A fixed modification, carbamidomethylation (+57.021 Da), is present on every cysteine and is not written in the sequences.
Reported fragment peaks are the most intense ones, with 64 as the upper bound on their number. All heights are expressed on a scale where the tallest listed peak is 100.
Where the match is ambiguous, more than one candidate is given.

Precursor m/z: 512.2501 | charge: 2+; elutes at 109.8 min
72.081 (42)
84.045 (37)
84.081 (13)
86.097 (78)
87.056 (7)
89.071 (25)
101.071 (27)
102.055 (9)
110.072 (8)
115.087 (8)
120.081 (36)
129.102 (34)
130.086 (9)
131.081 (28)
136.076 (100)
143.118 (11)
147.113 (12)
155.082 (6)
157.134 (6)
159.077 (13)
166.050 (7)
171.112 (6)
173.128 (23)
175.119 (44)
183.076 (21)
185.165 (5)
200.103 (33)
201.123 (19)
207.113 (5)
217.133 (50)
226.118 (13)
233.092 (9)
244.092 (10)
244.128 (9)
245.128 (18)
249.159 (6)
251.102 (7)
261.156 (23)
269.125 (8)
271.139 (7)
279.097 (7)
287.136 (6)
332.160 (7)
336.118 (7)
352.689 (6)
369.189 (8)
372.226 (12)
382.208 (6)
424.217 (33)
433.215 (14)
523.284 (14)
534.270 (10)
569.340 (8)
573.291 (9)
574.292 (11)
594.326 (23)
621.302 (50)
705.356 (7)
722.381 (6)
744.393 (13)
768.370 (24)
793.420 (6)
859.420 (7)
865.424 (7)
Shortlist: {"SAPFSMIDR": "99%"}
Mods: none
Calculated mass: 1022.4855 Da
Backbone bonds with an ion: 5 of 8
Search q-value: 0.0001
Observed mass: 1022.486 Da
Stretches of unproven order: S1-A2, M6-D8
Fragment ions:
* 86.097 = immonium L/I
* 120.081 = immonium F
* 131.081 = a2
* 159.077 = b2
* 175.119 = y1
* 332.160 = int(PFS)
* 433.215 = y7²⁺
* 534.270 = y4
* 621.302 = y5
* 768.370 = y6
* 865.424 = y7

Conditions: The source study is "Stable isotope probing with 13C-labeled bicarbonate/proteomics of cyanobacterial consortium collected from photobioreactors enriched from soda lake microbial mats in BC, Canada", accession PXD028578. Sample details: organism: cyanobacterial consortium (Candidatus Phormidium alkaliphilum with heterotrophic bacteria); material: cell pellet; treatment: 13C-bicarbonate (2% 13C); setting: stirred photobioreactor, 16:8 h light:dark. The peptides come from proteins digested with trypsin. Instrument and fragmentation method: Q Exactive, HCD.